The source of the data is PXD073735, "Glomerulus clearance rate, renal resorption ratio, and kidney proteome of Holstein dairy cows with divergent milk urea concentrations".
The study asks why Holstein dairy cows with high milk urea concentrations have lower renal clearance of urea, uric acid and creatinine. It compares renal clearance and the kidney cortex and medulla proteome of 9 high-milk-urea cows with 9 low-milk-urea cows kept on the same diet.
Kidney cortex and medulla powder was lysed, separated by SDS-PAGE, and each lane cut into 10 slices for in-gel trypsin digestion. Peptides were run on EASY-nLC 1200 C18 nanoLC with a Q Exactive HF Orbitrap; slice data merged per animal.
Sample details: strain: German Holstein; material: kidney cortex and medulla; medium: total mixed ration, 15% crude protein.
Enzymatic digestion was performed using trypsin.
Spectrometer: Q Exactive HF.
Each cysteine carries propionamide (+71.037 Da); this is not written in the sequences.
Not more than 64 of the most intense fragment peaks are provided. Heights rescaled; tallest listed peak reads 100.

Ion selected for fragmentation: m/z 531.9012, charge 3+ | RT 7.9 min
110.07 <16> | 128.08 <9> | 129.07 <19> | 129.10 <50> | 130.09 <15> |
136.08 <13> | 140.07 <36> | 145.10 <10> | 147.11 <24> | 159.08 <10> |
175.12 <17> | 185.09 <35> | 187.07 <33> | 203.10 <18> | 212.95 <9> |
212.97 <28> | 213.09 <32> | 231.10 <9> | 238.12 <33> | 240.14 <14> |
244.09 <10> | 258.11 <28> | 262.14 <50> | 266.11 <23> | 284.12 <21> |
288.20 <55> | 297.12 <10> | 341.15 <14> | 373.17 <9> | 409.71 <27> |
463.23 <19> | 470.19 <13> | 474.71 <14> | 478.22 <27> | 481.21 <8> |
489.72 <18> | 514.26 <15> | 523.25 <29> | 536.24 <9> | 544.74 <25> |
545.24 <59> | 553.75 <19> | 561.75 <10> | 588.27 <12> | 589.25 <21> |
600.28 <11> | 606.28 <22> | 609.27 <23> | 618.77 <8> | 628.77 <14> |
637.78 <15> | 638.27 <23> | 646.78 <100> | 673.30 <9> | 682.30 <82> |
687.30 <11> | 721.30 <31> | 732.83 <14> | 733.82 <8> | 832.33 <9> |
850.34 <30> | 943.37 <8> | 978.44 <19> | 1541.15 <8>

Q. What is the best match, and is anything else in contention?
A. ETAGEQKEDQSEDK
Assignment confidence: 99%

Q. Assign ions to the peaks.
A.
ion	m/z
y(1)	147.11
y(2)	262.14
y(4)	478.22
y(5)	606.28
y(6)	721.30
y(7)	850.34
y(8)	978.44
y(8)++	489.72
y(9)++	553.75
y(11)++	646.78
y(12)++	682.30
y(13)++	732.83
b(2)	231.10
y(1)-H2O	129.10
y(1)-NH3	130.09
y(3)-H2O	373.17
y(5)-H2O	588.27
y(5)-NH3	589.25
y(7)-H2O	832.33
y(8)-NH3++	481.21
y(9)-H2O++	544.74
y(9)-NH3++	545.24
y(10)-H2O++	609.27
y(11)-H2O++	637.78
y(11)-NH3++	638.27
y(12)-H2O++	673.30
b(2)-H2O	213.09
b(3)-H2O	284.12
b(4)-H2O	341.15
b(5)-H2O	470.19
a(2)	203.10
internal AG	129.07
internal GE-CO	159.08
internal GE	187.07
internal DQ	244.09
internal EQ	258.11

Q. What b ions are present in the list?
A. b2.

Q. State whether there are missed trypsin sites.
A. Yes: after K7 (1 in all).

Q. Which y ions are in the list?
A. y1, y2, y4, y5, y6, y7, y8, y9, y11, y12 and y13.

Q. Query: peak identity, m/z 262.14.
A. m/z 262.14 is labelled y(2), which refers to the last 2 residues (DK), charge 1+.